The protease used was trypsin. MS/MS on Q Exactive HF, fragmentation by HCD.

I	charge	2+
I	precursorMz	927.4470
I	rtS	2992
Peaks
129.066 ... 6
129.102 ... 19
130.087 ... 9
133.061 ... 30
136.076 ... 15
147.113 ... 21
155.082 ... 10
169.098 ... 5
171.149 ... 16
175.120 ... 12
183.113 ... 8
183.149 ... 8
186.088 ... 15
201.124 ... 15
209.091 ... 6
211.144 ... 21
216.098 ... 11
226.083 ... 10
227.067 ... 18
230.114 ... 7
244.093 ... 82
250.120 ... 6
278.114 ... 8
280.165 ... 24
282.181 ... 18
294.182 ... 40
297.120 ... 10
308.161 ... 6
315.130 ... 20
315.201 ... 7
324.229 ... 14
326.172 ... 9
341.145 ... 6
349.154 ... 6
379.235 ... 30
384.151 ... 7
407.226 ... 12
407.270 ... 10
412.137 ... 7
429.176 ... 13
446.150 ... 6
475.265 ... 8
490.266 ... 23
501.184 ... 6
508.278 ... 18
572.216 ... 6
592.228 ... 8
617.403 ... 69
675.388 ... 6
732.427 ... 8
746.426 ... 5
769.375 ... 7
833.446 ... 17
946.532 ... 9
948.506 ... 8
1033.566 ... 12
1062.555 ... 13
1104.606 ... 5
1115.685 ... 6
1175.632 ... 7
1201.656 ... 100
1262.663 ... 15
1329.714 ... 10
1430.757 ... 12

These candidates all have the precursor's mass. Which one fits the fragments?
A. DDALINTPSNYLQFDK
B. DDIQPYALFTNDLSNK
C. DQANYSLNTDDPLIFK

DQANYSLNTDDPLIFK (C). Totals of matched b and y ions: 1 for A, 1 for B and 12 for C.

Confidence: 99%
Peak assignments: y1-H2O at 129.10, y1-NH3 at 130.09, Imm-Y at 136.08, y1 at 147.11, a2 at 216.10, b2-H2O at 226.08, b2-NH3 at 227.07, b2 at 244.09, y2 at 294.18, b3-H2O at 297.12, b3 at 315.13, internal PLI at 324.23, internal DPL at 326.17, internal ANY at 349.15, y3 at 407.27, b4 at 429.18, internal NTDD at 446.15, y5 at 617.40, y6 at 732.43, y8 at 948.51, y9 at 1062.56, y10 at 1175.63, y11 at 1262.66